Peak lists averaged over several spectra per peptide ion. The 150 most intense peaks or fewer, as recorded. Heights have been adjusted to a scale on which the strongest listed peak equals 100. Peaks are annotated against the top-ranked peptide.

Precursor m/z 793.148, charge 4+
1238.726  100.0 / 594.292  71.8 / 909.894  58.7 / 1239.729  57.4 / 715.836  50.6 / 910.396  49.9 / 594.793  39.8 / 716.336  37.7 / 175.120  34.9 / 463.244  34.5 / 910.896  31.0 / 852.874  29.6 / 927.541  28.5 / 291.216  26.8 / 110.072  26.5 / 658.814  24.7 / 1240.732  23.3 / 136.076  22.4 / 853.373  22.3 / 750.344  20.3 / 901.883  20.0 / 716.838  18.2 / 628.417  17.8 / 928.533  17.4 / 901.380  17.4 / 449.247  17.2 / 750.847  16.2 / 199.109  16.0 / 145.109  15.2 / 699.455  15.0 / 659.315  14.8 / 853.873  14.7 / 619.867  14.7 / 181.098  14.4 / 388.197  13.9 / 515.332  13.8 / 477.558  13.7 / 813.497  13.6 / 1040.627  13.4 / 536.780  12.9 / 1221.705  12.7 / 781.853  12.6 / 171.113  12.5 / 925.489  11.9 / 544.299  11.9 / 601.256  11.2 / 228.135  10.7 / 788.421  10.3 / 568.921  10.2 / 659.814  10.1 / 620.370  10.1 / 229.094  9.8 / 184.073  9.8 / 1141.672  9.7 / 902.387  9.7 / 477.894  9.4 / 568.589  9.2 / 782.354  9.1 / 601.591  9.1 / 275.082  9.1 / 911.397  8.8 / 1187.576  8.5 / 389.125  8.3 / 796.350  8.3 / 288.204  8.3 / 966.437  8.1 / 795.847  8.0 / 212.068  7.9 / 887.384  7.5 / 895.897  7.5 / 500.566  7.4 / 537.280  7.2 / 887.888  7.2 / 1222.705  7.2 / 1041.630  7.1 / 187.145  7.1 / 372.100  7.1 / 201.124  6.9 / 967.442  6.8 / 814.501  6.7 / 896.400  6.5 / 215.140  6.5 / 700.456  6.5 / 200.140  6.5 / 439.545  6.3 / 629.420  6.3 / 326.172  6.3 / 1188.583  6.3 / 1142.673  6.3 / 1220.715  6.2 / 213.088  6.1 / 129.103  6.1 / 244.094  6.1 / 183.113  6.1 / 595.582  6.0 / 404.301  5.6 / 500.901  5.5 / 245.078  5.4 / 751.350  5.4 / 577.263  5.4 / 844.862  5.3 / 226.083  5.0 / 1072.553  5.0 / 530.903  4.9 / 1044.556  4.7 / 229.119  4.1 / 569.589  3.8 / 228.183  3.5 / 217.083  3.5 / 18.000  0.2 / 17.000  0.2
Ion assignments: [(1238.726, "y11"), (594.292, "b8^2"), (909.894, "b13^2"), (1239.729, "y11 isotope"), (715.836, "b10^2"), (910.396, "b13^2 isotope"), (594.793, "b8^2 isotope"), (716.336, "b10^2 isotope"), (175.120, "y1"), (463.244, "b6^2"), (910.896, "b13^2 2nd isotope"), (852.874, "b12^2"), (927.541, "y8"), (110.072, "Imm-H"), (658.814, "b9^2"), (1240.732, "y11 2nd isotope"), (853.373, "b12^2 isotope"), (901.883, "b13-NH3^2 isotope"), (716.838, "b10^2 2nd isotope"), (628.417, "y5"), (928.533, "y8 isotope"), (901.380, "b13-NH3^2"), (199.109, "internal PT"), (145.109, "whole tag"), (699.455, "y6"), (659.315, "b9^2 isotope"), (853.873, "b12^2 2nd isotope"), (619.867, "y11^2"), (181.098, "internal PT-H2O"), (388.197, "b2"), (515.332, "y4"), (477.558, "b10^3"), (813.497, "y7"), (1040.627, "y9"), (536.780, "b7^2"), (1221.705, "y11-NH3"), (171.113, "internal PT-CO"), (925.489, "b6"), (544.299, "b3"), (228.135, "internal NI"), (788.421, "b5"), (659.814, "b9^2 2nd isotope"), (620.370, "y11^2 isotope"), (229.094, "internal NN"), (1141.672, "y10"), (902.387, "b13-NH3^2 2nd isotope"), (477.894, "b10^3 isotope"), (275.082, "internal NC(cam)"), (911.397, "b13^2 3rd isotope"), (1187.576, "b8"), (389.125, "internal NC(cam)N"), (796.350, "b11^2 isotope"), (288.204, "y2"), (966.437, "b14^2"), (795.847, "b11^2"), (537.280, "b7^2 isotope"), (1222.705, "y11-NH3 isotope"), (1041.630, "y9 isotope"), (187.145, "internal TL-CO"), (814.501, "y7 isotope"), (215.140, "internal TL"), (700.456, "y6 isotope"), (200.140, "internal NI-CO"), (439.545, "b9^3"), (629.420, "y5 isotope"), (1188.583, "b8 isotope"), (1142.673, "y10 isotope"), (1220.715, "y11-H2O"), (244.094, "internal EN"), (245.078, "internal DE"), (226.083, "internal EN-H2O"), (1072.553, "b7"), (530.903, "b11^3"), (1044.556, "a7"), (217.083, "internal DE-CO")]
Matches: {"(itraq4)-QDRPFHFDENC(cam)NNIPTLNNALNLIR": "confident"}
Matched intensity: 81%
Bonds covered: 21 of 24

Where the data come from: The analysed material came from Plasmodium falciparum. The fragments were produced by HCD.